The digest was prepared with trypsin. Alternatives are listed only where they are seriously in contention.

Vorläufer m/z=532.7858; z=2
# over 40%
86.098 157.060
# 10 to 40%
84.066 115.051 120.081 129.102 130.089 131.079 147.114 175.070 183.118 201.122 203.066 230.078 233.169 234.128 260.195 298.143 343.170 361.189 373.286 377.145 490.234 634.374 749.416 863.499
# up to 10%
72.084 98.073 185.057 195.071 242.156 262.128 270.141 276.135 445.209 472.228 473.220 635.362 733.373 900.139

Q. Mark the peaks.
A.
mz,ion
86.098,immonium L/I
120.081,immonium F
129.102,y1-H2O
130.089,y1-NH3
147.114,y1
175.070,a2
185.057,b2-H2O
203.066,b2
230.078,internal-DN
260.195,y2
298.143,b3-H2O
373.286,y3
377.145,internal-DNF
490.234,internal-IDNF
634.374,y5
749.416,y6

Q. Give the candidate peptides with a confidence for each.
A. SDIDNFLLK
Probability correct: 0.99
Other candidates: none found

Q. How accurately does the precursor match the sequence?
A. The theoretical m/z is 532.7848, which gives an error of +1.9 ppm.

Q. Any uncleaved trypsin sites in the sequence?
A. The peptide contains none.

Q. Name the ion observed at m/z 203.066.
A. Peak m/z 203.066 -> b2: the first 2 residues (SD), charge 1+.